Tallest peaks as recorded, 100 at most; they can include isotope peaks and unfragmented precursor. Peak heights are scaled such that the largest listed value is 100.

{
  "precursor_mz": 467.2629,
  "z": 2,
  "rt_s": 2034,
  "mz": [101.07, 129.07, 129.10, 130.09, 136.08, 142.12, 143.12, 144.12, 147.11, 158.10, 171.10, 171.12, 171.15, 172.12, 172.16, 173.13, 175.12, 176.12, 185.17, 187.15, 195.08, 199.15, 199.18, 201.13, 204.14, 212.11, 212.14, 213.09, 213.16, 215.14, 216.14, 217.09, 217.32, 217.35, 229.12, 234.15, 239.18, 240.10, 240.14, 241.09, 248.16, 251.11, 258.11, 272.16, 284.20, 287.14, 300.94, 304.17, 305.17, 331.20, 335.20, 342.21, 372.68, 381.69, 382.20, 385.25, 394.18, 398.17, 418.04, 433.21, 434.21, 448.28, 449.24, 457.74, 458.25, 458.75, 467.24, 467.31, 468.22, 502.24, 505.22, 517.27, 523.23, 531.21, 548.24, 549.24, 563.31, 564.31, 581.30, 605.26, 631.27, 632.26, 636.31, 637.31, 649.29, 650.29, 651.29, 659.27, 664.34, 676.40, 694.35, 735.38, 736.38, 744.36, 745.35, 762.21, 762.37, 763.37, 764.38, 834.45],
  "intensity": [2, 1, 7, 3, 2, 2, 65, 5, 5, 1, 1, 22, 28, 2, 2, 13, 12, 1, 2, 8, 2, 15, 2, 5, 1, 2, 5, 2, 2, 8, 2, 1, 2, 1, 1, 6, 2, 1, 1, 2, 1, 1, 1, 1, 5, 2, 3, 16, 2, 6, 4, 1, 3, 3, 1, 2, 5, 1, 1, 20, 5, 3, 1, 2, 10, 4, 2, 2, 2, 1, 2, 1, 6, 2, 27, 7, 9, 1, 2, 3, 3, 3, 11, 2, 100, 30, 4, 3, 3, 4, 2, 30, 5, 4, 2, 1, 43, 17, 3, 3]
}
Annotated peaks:
129.10 → y1-18
130.09 → y1-17
147.11 → y1
171.15 → a2
172.16 → a2 13C
199.15 → b2
216.14 → y2-18
234.15 → y2
342.21 → int(VLE)
394.18 → y3
502.24 → int(VLEC[+57.0215])
505.22 → y4-18
523.23 → y4
636.31 → y5
637.31 → y5 13C
735.38 → y6
736.38 → y6 13C
834.45 → y7
Best match: VVVLEC[+57.0215]SK
Assignment confidence: near certain, 99%
Mods: carbamidomethylation on C6; Monoisotopic mass: 932.5001 Da; Precursor mass error: +11.9 ppm; Share of listed intensity explained: 19%; Backbone bonds with an ion: 7 of 7; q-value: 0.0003; From protein: Acyl-CoA thioester hydrolase (CKN69_08600, A0A5F0ME77); Position in protein: 78-85; Neutral mass: 932.511 Da; Order not fixed by the main ion series: none
Likely also present: TVAFGEPSK, charge 2, m/z 468.25; its peaks: b2 201.13, b3 272.16, y3 331.20, y5 517.27, y6 664.34

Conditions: Sample details: material: bacterial cells; medium: meat simulation medium; time: exponential growth phase. The digesting enzyme was trypsin. The spectra come from Q Exactive HF-X, and fragmentation was by HCD.